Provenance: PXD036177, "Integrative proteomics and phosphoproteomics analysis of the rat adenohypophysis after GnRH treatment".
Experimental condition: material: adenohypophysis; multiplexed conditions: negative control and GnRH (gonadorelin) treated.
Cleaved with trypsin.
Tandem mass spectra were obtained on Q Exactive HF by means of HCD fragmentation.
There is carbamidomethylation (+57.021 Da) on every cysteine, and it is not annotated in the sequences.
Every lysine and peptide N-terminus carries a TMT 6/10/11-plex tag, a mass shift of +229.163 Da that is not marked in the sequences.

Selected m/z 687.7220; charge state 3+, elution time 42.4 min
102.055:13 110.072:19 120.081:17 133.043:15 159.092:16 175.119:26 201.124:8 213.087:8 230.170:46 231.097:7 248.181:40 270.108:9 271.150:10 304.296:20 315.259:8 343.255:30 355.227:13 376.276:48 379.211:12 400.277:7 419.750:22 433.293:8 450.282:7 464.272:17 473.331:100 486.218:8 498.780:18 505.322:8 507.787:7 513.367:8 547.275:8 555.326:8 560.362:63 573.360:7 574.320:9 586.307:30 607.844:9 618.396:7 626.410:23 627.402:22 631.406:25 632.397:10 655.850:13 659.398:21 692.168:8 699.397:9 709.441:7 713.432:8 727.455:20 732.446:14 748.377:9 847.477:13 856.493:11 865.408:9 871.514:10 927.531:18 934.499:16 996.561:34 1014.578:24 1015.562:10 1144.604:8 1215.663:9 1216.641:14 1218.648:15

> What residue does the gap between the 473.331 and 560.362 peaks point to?
A residue mass of 87.032, that of serine (S), matches the observed gap of 87.031.

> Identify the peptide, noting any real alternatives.
IPSVTEASLSDTASPK
Estimated confidence: 99%
Other possibilities: none

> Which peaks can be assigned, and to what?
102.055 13 imm E
110.072 19 n/a
120.081 17 n/a
133.043 15 n/a
159.092 16 n/a
175.119 26 n/a
201.124 8 int(VT)
213.087 8 int(TE-H2O)
230.170 46 tag ion
231.097 7 int(TE)
248.181 40 n/a
270.108 9 n/a
271.150 10 n/a
304.296 20 n/a
315.259 8 a1
343.255 30 b1
355.227 13 n/a
376.276 48 y1
379.211 12 n/a
400.277 7 n/a
419.750 22 n/a
433.293 8 n/a
450.282 7 n/a
464.272 17 n/a
473.331 100 y2
486.218 8 n/a
498.780 18 n/a
505.322 8 n/a
507.787 7 n/a
513.367 8 n/a
547.275 8 n/a
555.326 8 n/a
560.362 63 y3
573.360 7 n/a
574.320 9 n/a
586.307 30 n/a
607.844 9 n/a
618.396 7 n/a
626.410 23 b4
627.402 22 n/a
631.406 25 y4
632.397 10 n/a
655.850 13 n/a
659.398 21 n/a
692.168 8 n/a
699.397 9 n/a
709.441 7 b5-H2O
713.432 8 n/a
727.455 20 b5
732.446 14 y5
748.377 9 n/a
847.477 13 y6
856.493 11 b6
865.408 9 n/a
871.514 10 n/a
927.531 18 b7
934.499 16 y7
996.561 34 b8-H2O
1014.578 24 b8
1015.562 10 n/a
1144.604 8 n/a
1215.663 9 n/a
1216.641 14 n/a
1218.648 15 n/a

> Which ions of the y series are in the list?
y1, y2, y3, y4, y5, y6 and y7.